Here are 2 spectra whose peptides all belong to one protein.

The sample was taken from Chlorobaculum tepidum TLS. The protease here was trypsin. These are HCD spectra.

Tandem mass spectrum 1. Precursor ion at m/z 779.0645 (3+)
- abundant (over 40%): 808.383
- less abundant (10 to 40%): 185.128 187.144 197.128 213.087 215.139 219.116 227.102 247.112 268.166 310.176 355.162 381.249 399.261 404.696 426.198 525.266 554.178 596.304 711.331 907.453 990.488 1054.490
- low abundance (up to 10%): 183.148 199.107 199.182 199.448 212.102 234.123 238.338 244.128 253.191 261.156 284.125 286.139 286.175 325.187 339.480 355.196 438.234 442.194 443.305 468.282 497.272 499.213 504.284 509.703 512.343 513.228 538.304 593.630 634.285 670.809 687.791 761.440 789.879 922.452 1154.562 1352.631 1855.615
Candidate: LAITLSASPEQAVM[+15.9949]VPDASGAYK
Estimated confidence: 0.95
What each peak is:
- y2+ +YK, 310.176
- y4+ +GA, 438.234
- y5+ +S, 525.266
- y6+ +A, 596.304
- y7+ +D, 711.331
- y8+ +P, 808.383
- y8++, 404.696
- y9+ +V, 907.453
- y10+ +M[+15.9949], 1054.490
- y15++, 789.879
- b2+ +LA, 185.128
- b4+ +IT, 399.261
- b5+ +L, 512.343
- y10-CH4SO+, 990.488
- b4-H2O+, 381.249
- internal IT-CO, 187.144
- internal VP, 197.128
- internal PE-CO, 199.107
- internal PD, 213.087
- internal IT, 215.139
- internal VM[+15.9949]-CO, 219.116
- internal PE, 227.102
- internal VM[+15.9949], 247.112
- internal AIT-H2O, 268.166
- internal PDA, 284.125
- internal AIT, 286.175
- internal PEQ, 355.162
- internal PEQA, 426.198
- internal SPEQ, 442.194
- internal PDASGA, 499.213

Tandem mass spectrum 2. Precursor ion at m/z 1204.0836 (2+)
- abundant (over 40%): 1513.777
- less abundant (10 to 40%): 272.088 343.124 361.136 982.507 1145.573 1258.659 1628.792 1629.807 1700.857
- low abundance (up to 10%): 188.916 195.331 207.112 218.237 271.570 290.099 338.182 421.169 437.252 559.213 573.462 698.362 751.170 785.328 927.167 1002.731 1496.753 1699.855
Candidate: SDSALSFADPGTLYGNLFNVYR
Estimated confidence: 0.99
What each peak is:
- y2+ +YR, 338.182
- y3+ +V, 437.252
- y5+ +FN, 698.362
- y8+ +GNL, 982.507
- y9+ +Y, 1145.573
- y10+ +L, 1258.659
- y13+ +PGT, 1513.777
- y14+ +D, 1628.792
- y15+ +A, 1699.855
- b3+ +SDS, 290.099
- b4+ +A, 361.136
- y13-NH3+, 1496.753
- b3-H2O+, 272.088
- b4-H2O+, 343.124
- internal SFAD, 421.169
- y14+ iso1, 1629.807
- y15+ iso1, 1700.857

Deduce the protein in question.
DUF2723 domain-containing protein (CT2009, Q8KAY9).

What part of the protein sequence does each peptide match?
SDSALSFADPGTLYGNLFNVYR (705-726), LAITLSASPEQAVMVPDASGAYK (755-777).

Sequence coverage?
They account for 45 of the protein's 886 residues (5%).